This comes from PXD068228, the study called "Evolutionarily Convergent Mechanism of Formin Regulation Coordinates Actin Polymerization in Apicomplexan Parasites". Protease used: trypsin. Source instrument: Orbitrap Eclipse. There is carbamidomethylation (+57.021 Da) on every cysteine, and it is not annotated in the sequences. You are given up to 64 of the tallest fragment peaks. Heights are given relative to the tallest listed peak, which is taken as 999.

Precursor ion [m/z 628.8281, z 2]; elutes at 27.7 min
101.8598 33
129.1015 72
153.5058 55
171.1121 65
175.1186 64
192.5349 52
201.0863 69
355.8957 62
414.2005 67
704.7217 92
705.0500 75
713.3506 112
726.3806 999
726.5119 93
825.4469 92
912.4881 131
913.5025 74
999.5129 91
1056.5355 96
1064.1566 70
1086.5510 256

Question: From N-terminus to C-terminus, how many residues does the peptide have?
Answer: It contains 12 residues.

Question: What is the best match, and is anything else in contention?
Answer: VASSSVPPEVER, probability 0.99

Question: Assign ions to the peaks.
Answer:
y_1+: 175.1186
y_6+: 726.3806
y_7+: 825.4469
y_8+: 912.4881
y_9+: 999.5129
y_10+: 1086.5510
b_2+: 171.1121
b_5-H2O+: 414.2005